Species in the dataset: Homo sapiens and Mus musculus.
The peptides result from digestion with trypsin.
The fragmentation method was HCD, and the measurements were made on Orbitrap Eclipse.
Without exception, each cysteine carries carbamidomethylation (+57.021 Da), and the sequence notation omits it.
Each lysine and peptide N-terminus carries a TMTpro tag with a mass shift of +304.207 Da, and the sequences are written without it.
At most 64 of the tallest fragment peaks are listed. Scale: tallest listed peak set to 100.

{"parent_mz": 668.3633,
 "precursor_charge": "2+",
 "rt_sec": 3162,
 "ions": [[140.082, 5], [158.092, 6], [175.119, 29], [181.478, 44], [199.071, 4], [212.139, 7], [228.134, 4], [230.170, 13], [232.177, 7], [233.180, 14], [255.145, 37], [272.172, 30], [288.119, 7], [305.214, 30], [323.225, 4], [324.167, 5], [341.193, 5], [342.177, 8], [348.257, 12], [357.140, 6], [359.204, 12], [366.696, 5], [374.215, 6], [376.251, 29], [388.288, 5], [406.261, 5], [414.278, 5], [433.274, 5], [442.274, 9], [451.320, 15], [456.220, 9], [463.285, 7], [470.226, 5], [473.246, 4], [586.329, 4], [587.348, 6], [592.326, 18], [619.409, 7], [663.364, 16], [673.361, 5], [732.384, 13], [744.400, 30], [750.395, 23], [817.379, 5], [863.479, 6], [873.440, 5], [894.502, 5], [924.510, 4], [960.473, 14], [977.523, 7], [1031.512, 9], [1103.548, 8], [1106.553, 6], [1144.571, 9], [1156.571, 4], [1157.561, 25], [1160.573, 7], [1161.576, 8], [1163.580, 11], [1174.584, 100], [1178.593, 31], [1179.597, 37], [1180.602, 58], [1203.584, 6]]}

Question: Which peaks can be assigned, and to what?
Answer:
  158.092 y1-NH3
  175.119 y1
  255.145 y2-NH3
  272.172 y2
  288.119 internal SEA
  305.214 tag ion
  341.193 y3-H2O
  342.177 y3-NH3
  348.257 a1
  359.204 y3
  376.251 b1
  456.220 y4-NH3
  463.285 b2
  473.246 y4
  586.329 y5
  592.326 b3
  663.364 b4
  673.361 y6
  732.384 b5-H2O
  744.400 y7
  750.395 b5
  863.479 b6
  873.440 y8
  960.473 y9
  977.523 b7
  1144.571 b9-NH3

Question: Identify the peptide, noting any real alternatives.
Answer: ASEASLNSPR
Estimated confidence: confident, 99%

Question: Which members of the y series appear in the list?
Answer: y1, y2, y3, y4, y5, y6, y7, y8 and y9.

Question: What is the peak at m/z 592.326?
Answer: At m/z 592.326 the ion is b3, which denotes the first 3 residues (ASE), charge 1+.

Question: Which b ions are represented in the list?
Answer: b1, b2, b3, b4, b5, b6 and b7.